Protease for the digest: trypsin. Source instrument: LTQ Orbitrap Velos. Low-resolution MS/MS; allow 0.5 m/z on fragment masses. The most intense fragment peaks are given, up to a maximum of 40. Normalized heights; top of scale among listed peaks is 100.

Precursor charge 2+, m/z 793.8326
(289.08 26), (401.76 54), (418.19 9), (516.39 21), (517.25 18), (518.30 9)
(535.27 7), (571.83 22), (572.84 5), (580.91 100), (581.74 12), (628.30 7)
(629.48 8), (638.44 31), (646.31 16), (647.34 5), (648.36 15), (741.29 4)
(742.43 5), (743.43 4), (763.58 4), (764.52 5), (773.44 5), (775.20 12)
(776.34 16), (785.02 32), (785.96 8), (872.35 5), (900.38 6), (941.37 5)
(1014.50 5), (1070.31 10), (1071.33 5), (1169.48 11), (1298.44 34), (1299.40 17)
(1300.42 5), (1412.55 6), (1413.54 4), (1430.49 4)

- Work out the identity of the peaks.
  289.08: y3 +GGR; 418.19: y4 +E; 517.25: y5 +V; 646.31: y6 +E; 401.76: y7²⁺ +R; 516.39: y9²⁺ +ND; 580.91: y10²⁺ +E; 638.44: y11²⁺ +D; 941.37: b8; 1070.31: b9 +E; 1169.48: b10 +V; 1298.44: b11 +E; 1412.55: b13 +GG; 628.30: y6-H2O; 900.38: y8-NH3; 1014.50: y9-NH3; 571.83: y10-H2O²⁺; 785.02: p-H2O²⁺; 647.34: y6 M+1; 1071.33: b9 M+1; 1299.40: b11 M+1; 1413.54: b13 M+1

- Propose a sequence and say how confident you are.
  (pyro)-QAEDENDREVEGGR, confident, 99%

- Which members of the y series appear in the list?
  y3, y4, y5, y6, y7, y9, y10 and y11.

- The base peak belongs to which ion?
  m/z 580.91: y10²⁺, the last 10 residues (ENDREVEGGR), charge 2+.

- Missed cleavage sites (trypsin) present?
  The chain stayed uncut after R8, which makes 1.